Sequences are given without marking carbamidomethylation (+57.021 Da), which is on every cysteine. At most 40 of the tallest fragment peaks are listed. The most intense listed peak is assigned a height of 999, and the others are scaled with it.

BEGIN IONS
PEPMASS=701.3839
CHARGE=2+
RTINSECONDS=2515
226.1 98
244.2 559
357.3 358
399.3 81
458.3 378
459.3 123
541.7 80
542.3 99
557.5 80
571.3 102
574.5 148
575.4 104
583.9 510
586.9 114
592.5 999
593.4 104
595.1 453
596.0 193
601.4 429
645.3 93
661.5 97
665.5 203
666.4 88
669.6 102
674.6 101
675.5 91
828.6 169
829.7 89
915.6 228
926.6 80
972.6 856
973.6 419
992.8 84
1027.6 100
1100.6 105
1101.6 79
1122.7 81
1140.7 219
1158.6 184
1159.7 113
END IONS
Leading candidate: LSTQGSQELTLPK
Assignment confidence: secure
PTMs: none
Molecular formula: C60H104N16O22
Calculated monoisotopic mass: 1400.7511 Da
Intensity explained: 67%
Backbone bonds with an ion: 9 of 12
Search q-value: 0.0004
Residues whose order the peaks leave open: L1-S2, Q7-E8, P12-K13
Peak assignments: 226.1 (y2-H2O); 244.2 (y2); 357.3 (y3); 458.3 (y4); 541.7 (y10-H2O^2); 557.5 (b6-NH3); 571.3 (y5); 592.5 (y11-H2O^2); 601.4 (y11^2); 828.6 (y7); 829.7 (y7 M+1); 915.6 (y8); 926.6 (b9-H2O); 972.6 (y9); 973.6 (y9 M+1); 1027.6 (b10-H2O); 1100.6 (y10); 1101.6 (y10 M+1); 1140.7 (b11-H2O); 1158.6 (b11); 1159.7 (b11 M+1)

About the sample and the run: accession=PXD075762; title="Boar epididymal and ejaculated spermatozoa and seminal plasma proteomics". This one is from Sus scrofa domesticus. The sample: strain: Pietrain; material: epididymal spermatozoa; health: mature fertile; fraction: gel band 18; extract: SDS extraction, SDS-PAGE in-gel tryptic digest. Proteolytic enzyme: trypsin. Fragmentation by CID; spectra measured on LTQ Orbitrap Velos. Fragment tolerance: 0.5 m/z.